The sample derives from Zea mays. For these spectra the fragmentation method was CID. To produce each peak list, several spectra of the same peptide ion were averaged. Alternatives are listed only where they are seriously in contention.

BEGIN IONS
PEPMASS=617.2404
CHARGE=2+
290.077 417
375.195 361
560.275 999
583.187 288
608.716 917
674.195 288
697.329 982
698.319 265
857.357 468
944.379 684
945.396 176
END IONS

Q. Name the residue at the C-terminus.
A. Arginine, symbol R.

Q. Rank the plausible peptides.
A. C[Carbamidomethyl]ESC[Carbamidomethyl]HGQAER
Conf.: 0.99

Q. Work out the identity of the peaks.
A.
mz,ion
290.077,b2
375.195,y3
560.275,y5
608.716,precursor-NH3++
674.195,b5
697.329,y6
857.357,y7
944.379,y8
945.396,y8 13C

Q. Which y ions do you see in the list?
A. y3, y5, y6, y7 and y8.

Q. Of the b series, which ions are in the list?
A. b2 and b5.

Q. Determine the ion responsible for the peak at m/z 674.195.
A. The peak at m/z 674.195 comes from b5, that is, the first 5 residues (CESCH), charge 1+.